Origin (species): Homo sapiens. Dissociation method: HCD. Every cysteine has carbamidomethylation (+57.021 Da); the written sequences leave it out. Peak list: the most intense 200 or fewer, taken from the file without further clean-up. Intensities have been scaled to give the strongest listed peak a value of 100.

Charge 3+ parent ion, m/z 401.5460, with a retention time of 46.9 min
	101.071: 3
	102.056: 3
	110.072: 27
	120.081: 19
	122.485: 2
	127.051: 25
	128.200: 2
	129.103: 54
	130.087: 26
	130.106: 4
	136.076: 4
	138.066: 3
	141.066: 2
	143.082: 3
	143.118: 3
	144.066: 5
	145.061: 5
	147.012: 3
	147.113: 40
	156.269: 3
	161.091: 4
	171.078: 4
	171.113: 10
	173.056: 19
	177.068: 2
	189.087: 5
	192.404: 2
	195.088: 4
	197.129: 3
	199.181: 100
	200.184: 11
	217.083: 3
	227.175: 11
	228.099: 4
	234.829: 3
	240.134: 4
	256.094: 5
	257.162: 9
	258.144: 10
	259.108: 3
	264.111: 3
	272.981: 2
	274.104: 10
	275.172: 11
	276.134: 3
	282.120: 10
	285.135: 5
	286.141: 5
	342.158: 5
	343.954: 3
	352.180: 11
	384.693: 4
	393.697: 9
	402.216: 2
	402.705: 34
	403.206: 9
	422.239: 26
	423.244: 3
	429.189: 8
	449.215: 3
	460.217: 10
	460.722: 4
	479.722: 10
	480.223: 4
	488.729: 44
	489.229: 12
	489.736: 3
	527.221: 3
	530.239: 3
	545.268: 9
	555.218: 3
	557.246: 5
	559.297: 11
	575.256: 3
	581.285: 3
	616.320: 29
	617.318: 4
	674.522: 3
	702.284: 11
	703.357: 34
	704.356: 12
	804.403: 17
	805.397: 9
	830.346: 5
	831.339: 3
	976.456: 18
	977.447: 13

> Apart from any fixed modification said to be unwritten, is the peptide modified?
No, nothing to report.

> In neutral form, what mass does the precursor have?
A neutral mass of 1201.616 Da follows from (m/z − 1.00728) × 3.

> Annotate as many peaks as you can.
147.113 y1 +K, 275.172 y2 +Q, 422.239 y3 +F, 559.297 y4 +H, 616.320 y5 +G, 703.357 y6 +S, 352.180 y6++, 804.403 y7 +T, 460.217 y8++ +D, 976.456 y9 +G, 488.729 y9++, 545.268 y10++ +I, 227.175 b2 +II, 129.103 y1-H2O, 130.087 y1-NH3, 257.162 y2-H2O, 258.144 y2-NH3, 393.697 y7-H2O++, 479.722 y9-H2O++, 199.181 a2, 127.051 int. SG-H2O, 143.118 int. IG-CO, 145.061 int. SG, 161.091 int. TS-CO, 171.078 int. TS-H2O, 171.113 int. IG, 173.056 int. GD, 189.087 int. TS, 195.088 int. GH, 217.083 int. DT, 256.094 int. GDT-H2O, 264.111 int. SGH-H2O, 274.104 int. GDT, 276.134 int. FQ, 282.120 int. SGH, 285.135 int. HF, 286.141 int. IGD, 342.158 int. GHF, 429.189 int. SGHF, 101.071 Q immonium, 110.072 H immonium, 120.081 F immonium, 130.106 y1-H2O M+1, 200.184 a2 M+1, 423.244 y3 M+1, 460.722 y8++ M+1, 480.223 y9-H2O++ M+1, 489.229 y9++ M+1, 617.318 y5 M+1, 704.356 y6 M+1

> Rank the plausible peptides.
* IIGDTSGHFQK - 0.99

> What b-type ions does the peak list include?
b2.

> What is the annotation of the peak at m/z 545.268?
m/z 545.268 is y10++: the last 10 residues (IGDTSGHFQK), charge 2+.